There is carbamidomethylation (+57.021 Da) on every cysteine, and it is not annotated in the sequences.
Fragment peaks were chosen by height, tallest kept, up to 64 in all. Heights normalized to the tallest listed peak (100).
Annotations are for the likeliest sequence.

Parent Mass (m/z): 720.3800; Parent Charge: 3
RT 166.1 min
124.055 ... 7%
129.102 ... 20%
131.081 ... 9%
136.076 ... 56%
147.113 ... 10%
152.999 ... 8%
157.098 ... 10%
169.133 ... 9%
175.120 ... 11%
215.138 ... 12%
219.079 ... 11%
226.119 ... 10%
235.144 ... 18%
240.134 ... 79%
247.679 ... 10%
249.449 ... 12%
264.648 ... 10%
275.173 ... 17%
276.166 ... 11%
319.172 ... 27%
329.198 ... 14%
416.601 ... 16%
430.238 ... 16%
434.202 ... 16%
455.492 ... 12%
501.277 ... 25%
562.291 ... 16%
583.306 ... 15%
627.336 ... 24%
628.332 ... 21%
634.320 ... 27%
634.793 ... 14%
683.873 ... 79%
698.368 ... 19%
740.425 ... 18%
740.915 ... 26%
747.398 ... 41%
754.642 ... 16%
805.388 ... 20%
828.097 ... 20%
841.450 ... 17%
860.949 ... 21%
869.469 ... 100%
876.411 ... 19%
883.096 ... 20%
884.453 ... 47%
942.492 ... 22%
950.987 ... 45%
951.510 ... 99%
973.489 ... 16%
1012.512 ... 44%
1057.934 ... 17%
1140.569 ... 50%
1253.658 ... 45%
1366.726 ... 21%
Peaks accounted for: {"y1": 175.120, "y3": 319.172, "y4": 434.202, "y6": 634.320, "y7": 747.398, "y8": 884.453, "y9": 1012.512, "y10": 1140.569, "y11": 1253.658, "y11++": 627.336, "y12": 1366.726, "y12++": 683.873, "y13++": 740.425, "y16++": 869.469, "y17++": 950.987, "y16-NH3++": 860.949, "y17-NH3++": 942.492, "b3-H2O": 240.134, "a2": 131.081, "Imm-Y": 136.076}
Rank 1: ASVYGNSILIQQHISIDGSR selected as M+1 - 0.90
Mods: none | Calculated mass: 2157.1178 Da | Matched intensity: 56% | Bond coverage: 13 of 19 | Protein: Structural maintenance of chromosomes protein 6 (SMC6, Q96SB8) | Location: 133-152 | Protein's organism: Homo sapiens | Neutral mass: 2158.118 Da (M+1 peak)

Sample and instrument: The sample under study is from Homo sapiens. The proteins underwent trypsin digestion. These are HCD spectra.